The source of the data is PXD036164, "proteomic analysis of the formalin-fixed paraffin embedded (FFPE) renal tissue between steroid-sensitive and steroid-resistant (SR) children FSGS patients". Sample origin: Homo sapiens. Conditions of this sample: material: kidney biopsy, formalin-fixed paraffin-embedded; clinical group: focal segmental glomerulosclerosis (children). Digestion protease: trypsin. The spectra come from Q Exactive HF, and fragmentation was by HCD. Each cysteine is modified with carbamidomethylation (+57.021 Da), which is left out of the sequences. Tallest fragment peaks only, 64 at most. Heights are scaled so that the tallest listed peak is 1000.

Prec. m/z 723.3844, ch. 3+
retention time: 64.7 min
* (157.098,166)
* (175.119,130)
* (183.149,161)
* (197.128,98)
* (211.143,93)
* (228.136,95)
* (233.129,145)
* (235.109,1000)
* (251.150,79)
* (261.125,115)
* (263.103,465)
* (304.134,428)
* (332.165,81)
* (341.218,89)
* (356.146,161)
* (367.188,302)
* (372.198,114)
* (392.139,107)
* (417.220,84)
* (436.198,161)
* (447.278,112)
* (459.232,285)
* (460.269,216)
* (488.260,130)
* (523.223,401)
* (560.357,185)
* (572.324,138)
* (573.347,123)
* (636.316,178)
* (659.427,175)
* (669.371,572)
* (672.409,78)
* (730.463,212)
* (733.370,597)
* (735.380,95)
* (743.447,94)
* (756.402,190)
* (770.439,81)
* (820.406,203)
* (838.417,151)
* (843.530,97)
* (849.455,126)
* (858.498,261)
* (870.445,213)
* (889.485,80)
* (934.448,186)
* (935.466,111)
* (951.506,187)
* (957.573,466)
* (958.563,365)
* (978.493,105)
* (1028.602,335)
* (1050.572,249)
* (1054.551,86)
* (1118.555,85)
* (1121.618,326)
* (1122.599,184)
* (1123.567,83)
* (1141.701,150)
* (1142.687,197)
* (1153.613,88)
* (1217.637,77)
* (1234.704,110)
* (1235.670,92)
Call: DFQ(+0.98)PVLHLVALNSPLSGGM(+15.99)R
Probability: 0.90
Modified residues: deamidation on Q3 and oxidation on M19
Molecular formula: C96H154N26O29S
Intensity explained: 53%
Bonds covered: 13 of 19
Taxon: Homo sapiens
Neutral mass: 2167.131 Da
Interpreted peaks:
- a2, 235.109
- y7, 733.370
- y7-CH4SO, 669.371
- b2, 263.103
- y5, 523.223
- b10, 1121.618
- y7^2, 367.188
- y5-CH4SO, 459.232
- b9, 1050.572
- y9-CH4SO, 870.445
- y8, 820.406
- y8-CH4SO, 756.402
- b8, 951.506
- y9, 934.448
- int(PVLHL), 560.357
- y6, 636.316
- int(PVLHLV), 659.427
- y4, 436.198
- b7, 838.417
- y1, 175.119
- y4-CH4SO, 372.198
- b11, 1234.704
- b3, 392.139
- y11, 1118.555
- y12, 1217.637